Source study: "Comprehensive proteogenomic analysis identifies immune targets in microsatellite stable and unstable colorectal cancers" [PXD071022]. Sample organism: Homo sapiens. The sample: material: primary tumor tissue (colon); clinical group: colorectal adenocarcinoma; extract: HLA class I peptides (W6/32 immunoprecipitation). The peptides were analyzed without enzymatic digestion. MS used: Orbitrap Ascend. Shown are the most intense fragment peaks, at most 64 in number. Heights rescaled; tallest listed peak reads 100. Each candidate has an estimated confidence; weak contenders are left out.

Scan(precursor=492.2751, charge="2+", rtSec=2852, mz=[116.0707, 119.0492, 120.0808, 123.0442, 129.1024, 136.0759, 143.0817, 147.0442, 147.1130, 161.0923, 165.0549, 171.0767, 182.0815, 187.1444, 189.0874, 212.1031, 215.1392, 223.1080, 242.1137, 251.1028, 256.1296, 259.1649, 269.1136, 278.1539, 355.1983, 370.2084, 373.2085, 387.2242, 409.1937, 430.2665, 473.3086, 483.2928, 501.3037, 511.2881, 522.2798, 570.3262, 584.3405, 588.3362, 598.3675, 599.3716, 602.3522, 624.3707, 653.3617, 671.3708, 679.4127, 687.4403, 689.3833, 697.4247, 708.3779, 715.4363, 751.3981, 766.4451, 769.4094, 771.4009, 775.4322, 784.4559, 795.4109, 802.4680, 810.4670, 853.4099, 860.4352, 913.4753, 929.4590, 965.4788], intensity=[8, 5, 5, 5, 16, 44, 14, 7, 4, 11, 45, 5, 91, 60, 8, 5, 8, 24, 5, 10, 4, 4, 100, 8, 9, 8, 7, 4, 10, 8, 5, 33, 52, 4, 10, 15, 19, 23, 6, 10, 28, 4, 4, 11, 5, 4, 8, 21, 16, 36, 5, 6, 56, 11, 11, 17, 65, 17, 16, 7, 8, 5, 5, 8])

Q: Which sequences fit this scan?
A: TIKSATISY 0.99

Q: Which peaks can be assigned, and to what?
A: {"y1": 182.0815, "y2": 269.1136, "y7": 769.4094, "b2": 215.1392, "b4": 430.2665, "b5": 501.3037, "b6": 602.3522, "b7": 715.4363, "b8": 802.4680, "y2-H2O": 251.1028, "y7-H2O": 751.3981, "b5-H2O": 483.2928, "b6-H2O": 584.3405, "b7-H2O": 697.4247, "b8-H2O": 784.4559, "a2": 187.1444, "a5": 473.3086, "a7": 687.4403, "int(SATI)": 373.2085, "Y immonium": 136.0759}

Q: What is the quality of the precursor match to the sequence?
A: The calculated value is m/z 492.2740, and the resulting error is +2.2 ppm.

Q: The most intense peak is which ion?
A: That's y2 at m/z 269.1136, in other words the last 2 residues (SY), charge 1+.

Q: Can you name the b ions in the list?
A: b2, b4, b5, b6, b7 and b8.